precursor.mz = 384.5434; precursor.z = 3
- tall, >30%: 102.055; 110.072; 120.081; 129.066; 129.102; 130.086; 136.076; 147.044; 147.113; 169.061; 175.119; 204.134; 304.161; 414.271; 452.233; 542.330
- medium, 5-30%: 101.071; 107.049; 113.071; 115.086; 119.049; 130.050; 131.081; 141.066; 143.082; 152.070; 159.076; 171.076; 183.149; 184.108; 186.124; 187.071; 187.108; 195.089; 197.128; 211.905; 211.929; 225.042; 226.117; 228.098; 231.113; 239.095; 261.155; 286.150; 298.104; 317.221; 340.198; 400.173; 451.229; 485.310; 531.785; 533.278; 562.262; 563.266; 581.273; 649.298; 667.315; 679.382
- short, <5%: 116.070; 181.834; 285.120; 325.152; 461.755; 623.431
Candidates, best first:
#1 AGTSGVHGAPLGK [almost certain, 99%]
Modified residues: none
Theoretical neutral mass: 1150.6095 Da
Precursor error: -1.0 ppm
Intensity explained: 39%
Protein's organism: Bacillus subtilis
Measured neutral mass: 1150.608 Da
Explained peaks: y_1 = 147.113, y_2 = 204.134, y_3 = 317.221, y_4 = 414.271, y_5 = 485.310, y_6 = 542.330, y_7 = 679.382, y_7++ = 340.198, y_10++ = 461.755, b_2 = 129.066, b_8 = 667.315, y_1-H2O = 129.102, y_1-NH3 = 130.086, y_2-H2O = 186.124, y_2-NH3 = 187.108, y_12-H2O++ = 531.785, a_2 = 101.071, int GAP = 226.117, immonium H = 110.072

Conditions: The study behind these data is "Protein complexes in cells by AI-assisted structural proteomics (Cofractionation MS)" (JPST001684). This one is from Bacillus subtilis subsp. subtilis str. 168. Conditions of this sample: strain: 168. Proteins were proteolysed with trypsin. Instrument = Q Exactive.